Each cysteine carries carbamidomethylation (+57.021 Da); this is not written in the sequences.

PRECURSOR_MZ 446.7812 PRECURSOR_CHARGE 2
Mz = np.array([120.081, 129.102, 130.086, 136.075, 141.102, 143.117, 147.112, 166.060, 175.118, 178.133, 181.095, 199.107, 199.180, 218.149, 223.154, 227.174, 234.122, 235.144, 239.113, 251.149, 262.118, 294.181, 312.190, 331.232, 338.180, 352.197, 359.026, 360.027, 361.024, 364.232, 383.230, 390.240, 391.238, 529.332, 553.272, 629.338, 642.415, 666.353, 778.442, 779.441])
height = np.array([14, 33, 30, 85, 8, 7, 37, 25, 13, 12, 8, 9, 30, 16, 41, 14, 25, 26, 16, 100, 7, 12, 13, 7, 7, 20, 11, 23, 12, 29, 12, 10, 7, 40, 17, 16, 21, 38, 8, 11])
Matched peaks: {"147.112": "y1", "218.149": "y2", "331.232": "y3", "529.332": "y5", "642.415": "y6", "390.240": "y7^2+", "251.149": "b2", "364.232": "b3", "129.102": "y1-H2O", "130.086": "y1-NH3", "223.154": "a2", "294.181": "int IPT-H2O", "312.190": "int IPT", "383.230": "int PTIA"}
Candidate: LHIPTIAK (confidence 99%)
Modifications: none | Formula: C42H73N11O10 | Bonds covered: 6 of 7 | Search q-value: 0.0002 | Protein match: Serine/threonine-protein kinase greatwall (Mastl, Q8C0P0) | Residues: 512-519 | Organism: Mus musculus | Neutral mass: 891.548 Da

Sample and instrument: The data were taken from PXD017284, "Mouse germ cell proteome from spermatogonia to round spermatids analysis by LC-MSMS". The origin of the sample is Mus musculus. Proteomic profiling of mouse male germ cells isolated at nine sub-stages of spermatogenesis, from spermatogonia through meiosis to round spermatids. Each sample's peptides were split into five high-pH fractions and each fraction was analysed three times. Proteolysis was carried out with trypsin. How were the spectra acquired? On Q Exactive HF, using HCD.